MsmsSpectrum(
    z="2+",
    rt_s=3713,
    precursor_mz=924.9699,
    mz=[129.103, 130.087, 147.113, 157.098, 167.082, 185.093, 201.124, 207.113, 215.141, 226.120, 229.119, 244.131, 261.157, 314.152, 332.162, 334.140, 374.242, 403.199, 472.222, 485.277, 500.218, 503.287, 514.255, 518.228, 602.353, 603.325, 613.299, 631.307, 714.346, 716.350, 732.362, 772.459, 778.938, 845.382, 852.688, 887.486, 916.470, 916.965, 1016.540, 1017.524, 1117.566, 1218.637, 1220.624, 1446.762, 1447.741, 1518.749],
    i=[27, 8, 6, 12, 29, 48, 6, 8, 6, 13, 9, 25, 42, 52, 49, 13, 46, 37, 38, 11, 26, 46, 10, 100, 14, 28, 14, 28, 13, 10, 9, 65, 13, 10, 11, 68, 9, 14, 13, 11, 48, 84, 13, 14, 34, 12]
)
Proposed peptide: PSFADLTTEN[+0.9840]GLVELNK, firm
Formula: C81H129N19O30; Theoretical neutral mass: 1847.9153 Da; Backbone bonds with an ion: 14 of 16; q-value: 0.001; Source protein: Elongation factor 1-beta (efa1B, Q9GRF8); Observed mass: 1847.925 Da; Residues the ladder does not order: P1-S2, G11-L12
Labelled peaks: 147.113 [y1], 261.157 [y2], 374.242 [y3], 503.287 [y4], 602.353 [y5], 772.459 [y7], 887.486 [y8], 1016.540 [y9], 1117.566 [y10], 1218.637 [y11], 185.093 [b2], 332.162 [b3], 403.199 [b4], 518.228 [b5], 631.307 [b6], 732.362 [b7], 129.103 [y1-18], 130.087 [y1-17], 244.131 [y2-17], 485.277 [y4-18], 167.082 [b2-18], 314.152 [b3-18], 500.218 [b5-18], 613.299 [b6-18], 714.346 [b7-18], 157.098 [a2], 201.124 [internal-DL-28], 215.141 [internal-LT], 229.119 [internal-DL], 334.140 [internal-FAD]

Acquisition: The analysed material came from Dictyostelium discoideum. Enzyme used for proteolysis: trypsin. MS instrument: Q Exactive | fragmentation: HCD.